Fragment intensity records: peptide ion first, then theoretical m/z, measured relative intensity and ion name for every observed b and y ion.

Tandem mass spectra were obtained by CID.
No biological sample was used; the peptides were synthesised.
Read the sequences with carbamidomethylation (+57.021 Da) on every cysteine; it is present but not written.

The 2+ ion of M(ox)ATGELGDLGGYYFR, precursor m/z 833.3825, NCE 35
ion 1518.722: 0.047 = y14; ion 1491.646: 0.082 = b14; ion 1447.685: 0.129 = y13; ion 1346.638: 0.341 = y12; ion 1344.578: 0.071 = b13; ion 1289.616: 0.118 = y11; ion 1181.514: 0.153 = b12; ion 1160.573: 0.529 = y10
ion 1047.489: 1.000 = y9; ion 1018.451: 0.082 = b11; ion 990.468: 0.224 = y8; ion 961.430: 0.153 = b10; ion 904.408: 0.271 = b9; ion 875.441: 0.400 = y7; ion 791.324: 0.318 = b8; ion 762.357: 0.800 = y6
ion 724.346: 0.129 = y13^2; ion 705.336: 0.282 = y5; ion 676.297: 0.047 = b7; ion 673.822: 0.059 = y12^2; ion 648.314: 0.188 = y4; ion 645.312: 0.024 = y11^2; ion 619.276: 0.271 = b6; ion 580.790: 0.035 = y10^2
ion 506.192: 0.141 = b5; ion 485.251: 0.294 = y3; ion 377.149: 0.024 = b4; ion 322.187: 0.047 = y2; ion 320.127: 0.012 = b3

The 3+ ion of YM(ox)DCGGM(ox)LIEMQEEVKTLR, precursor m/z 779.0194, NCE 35
ion 1262.641: 0.020 = y10; ion 1202.453: 0.010 = b10; ion 1133.598: 0.010 = y9; ion 1086.494: 0.060 = y18^2; ion 1080.970: 0.010 = b18^2; ion 1073.410: 0.030 = b9; ion 1012.976: 1.000 = y17^2; ion 1002.558: 0.030 = y8
ion 973.904: 0.030 = b16^2; ion 960.326: 0.010 = b8; ion 955.463: 0.200 = y16^2; ion 875.447: 0.200 = y15^2; ion 874.499: 0.040 = y7; ion 847.242: 0.060 = b7; ion 818.426: 0.030 = y13^2; ion 745.457: 0.060 = y6
ion 744.908: 0.030 = y12^2; ion 700.207: 0.010 = b6; ion 688.366: 0.040 = y11^2; ion 643.185: 0.020 = b5; ion 631.824: 0.060 = y10^2; ion 616.414: 0.030 = y5; ion 586.164: 0.020 = b4; ion 567.303: 0.040 = y9^2
ion 517.346: 0.020 = y4; ion 501.783: 0.010 = y8^2; ion 426.133: 0.030 = b3; ion 389.251: 0.020 = y3; ion 311.106: 0.040 = b2

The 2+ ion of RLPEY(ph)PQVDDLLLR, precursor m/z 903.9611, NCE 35
ion 1650.814: 0.040 = y13; ion 1632.803: 0.140 = b13; ion 1537.730: 1.000 = y12; ion 1519.719: 0.140 = b12; ion 1440.677: 0.040 = y11; ion 1406.635: 0.070 = b11; ion 1311.634: 0.190 = y10; ion 1293.551: 0.600 = b10
ion 1178.524: 0.540 = b9; ion 1068.605: 0.240 = y9; ion 1063.497: 0.100 = b8; ion 971.552: 0.020 = y8; ion 964.429: 0.050 = b7; ion 843.493: 0.050 = y7; ion 836.370: 0.020 = b6; ion 825.911: 0.020 = y13^2
ion 816.905: 0.030 = b13^2; ion 769.369: 0.040 = y12^2; ion 760.363: 0.010 = b12^2; ion 744.425: 0.110 = y6; ion 739.317: 0.180 = b5; ion 720.842: 0.010 = y11^2; ion 703.821: 0.030 = b11^2; ion 647.279: 0.040 = b10^2
ion 629.398: 0.540 = y5; ion 589.766: 0.010 = b9^2; ion 532.252: 0.020 = b8^2; ion 514.371: 0.570 = y4; ion 496.288: 0.220 = b4; ion 401.287: 0.030 = y3; ion 288.203: 0.020 = y2; ion 270.192: 0.140 = b2

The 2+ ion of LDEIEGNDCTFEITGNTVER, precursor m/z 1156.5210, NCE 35
ion 1841.797: 0.030 = y16; ion 1712.754: 0.120 = y15; ion 1694.721: 0.020 = b15; ion 1655.733: 0.030 = y14; ion 1637.700: 0.050 = b14; ion 1541.690: 0.080 = y13; ion 1536.652: 0.110 = b13; ion 1426.663: 0.140 = y12
ion 1423.568: 0.110 = b12; ion 1294.526: 0.070 = b11; ion 1266.632: 0.130 = y11; ion 1165.585: 0.140 = y10; ion 1046.410: 0.040 = b9; ion 1018.516: 0.420 = y9; ion 977.944: 0.030 = y17^2; ion 921.402: 0.100 = y16^2
ion 889.474: 0.510 = y8; ion 886.379: 0.100 = b8; ion 856.881: 0.010 = y15^2; ion 776.390: 1.000 = y7; ion 771.352: 0.030 = b7; ion 713.835: 0.020 = y12^2; ion 675.342: 0.390 = y6; ion 657.309: 0.030 = b6
ion 618.321: 0.080 = y5; ion 600.288: 0.050 = b5; ion 583.296: 0.020 = y10^2; ion 504.278: 0.120 = y4; ion 471.245: 0.040 = b4; ion 403.230: 0.040 = y3; ion 358.161: 0.030 = b3

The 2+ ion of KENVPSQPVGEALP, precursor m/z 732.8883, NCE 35
ion 1349.706: 0.060 = b13; ion 1236.622: 0.030 = b12; ion 994.520: 0.150 = y10; ion 979.521: 0.020 = b9; ion 880.452: 0.040 = b8; ion 783.400: 0.070 = b7; ion 682.377: 0.070 = y7; ion 675.357: 1.000 = b13^2
ion 655.341: 0.080 = b6; ion 618.815: 0.110 = b12^2; ion 585.324: 0.010 = y6; ion 568.309: 0.020 = b5; ion 471.256: 0.170 = b4; ion 258.145: 0.010 = b2